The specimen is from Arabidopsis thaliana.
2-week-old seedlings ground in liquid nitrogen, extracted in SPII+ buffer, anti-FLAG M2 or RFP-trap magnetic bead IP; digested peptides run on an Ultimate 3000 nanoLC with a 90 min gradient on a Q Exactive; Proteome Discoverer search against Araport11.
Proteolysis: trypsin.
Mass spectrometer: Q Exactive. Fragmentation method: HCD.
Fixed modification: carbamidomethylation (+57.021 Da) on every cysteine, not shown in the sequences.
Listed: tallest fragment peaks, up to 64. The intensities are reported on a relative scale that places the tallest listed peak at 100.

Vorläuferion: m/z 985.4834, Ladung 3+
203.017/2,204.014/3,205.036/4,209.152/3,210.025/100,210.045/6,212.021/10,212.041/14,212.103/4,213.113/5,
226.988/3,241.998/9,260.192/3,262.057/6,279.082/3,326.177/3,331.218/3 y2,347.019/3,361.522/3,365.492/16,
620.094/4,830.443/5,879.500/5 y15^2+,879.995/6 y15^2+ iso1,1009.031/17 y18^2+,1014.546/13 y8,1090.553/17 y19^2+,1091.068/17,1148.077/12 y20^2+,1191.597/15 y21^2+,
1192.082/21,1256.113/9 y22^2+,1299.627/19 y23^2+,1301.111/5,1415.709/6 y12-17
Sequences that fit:
1. GLWSESDYGSDVIIGVFDTGIWPERR (fairly confident)
Monoisotopic mass: 2953.4246 Da | From protein: Subtilisin-like protease SBT1.6 (SBT1.6, O49607)